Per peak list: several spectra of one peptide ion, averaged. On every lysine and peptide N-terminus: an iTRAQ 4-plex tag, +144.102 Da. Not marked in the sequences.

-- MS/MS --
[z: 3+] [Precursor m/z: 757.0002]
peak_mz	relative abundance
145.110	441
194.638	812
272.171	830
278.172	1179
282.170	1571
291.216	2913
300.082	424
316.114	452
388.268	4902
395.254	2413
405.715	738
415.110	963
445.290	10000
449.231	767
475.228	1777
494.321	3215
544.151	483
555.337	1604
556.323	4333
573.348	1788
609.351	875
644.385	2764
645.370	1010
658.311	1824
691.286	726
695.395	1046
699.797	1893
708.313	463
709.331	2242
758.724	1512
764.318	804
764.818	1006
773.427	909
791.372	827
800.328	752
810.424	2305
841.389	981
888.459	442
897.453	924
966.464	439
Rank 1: HIVSNDSS[Phospho]DSDDEAQGPK - 0.50; HIVSNDSSDS[Phospho]DDEAQGPK - 0.50
Protein match: Cytosolic phospholipase A2 (Pla2g4a, P47713)
Protein positions: 428-445
Labelled peaks (top candidate): y3+ (445.290), y2+ (388.268), y4-NH3+ (556.323), b3+ (494.321), y1+ (291.216), y5+ (644.385), b2+ (395.254), b6+ (810.424), b12-H3PO4++ (699.797), y4+ (573.348), y4-H2O+ (555.337), b1+ (282.170), b5+ (695.395), b13-H3PO4++ M+1 (764.818), b7+ (897.453), y6+ (773.427), y2++ (194.638), b13-H3PO4++ (764.318), b7++ (449.231), b6++ (405.715), internal DEA (316.114), y7+ (888.459), cleaved tag (145.110)

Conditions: The biological material was derived from Mus musculus. Fragmentation was carried out by HCD.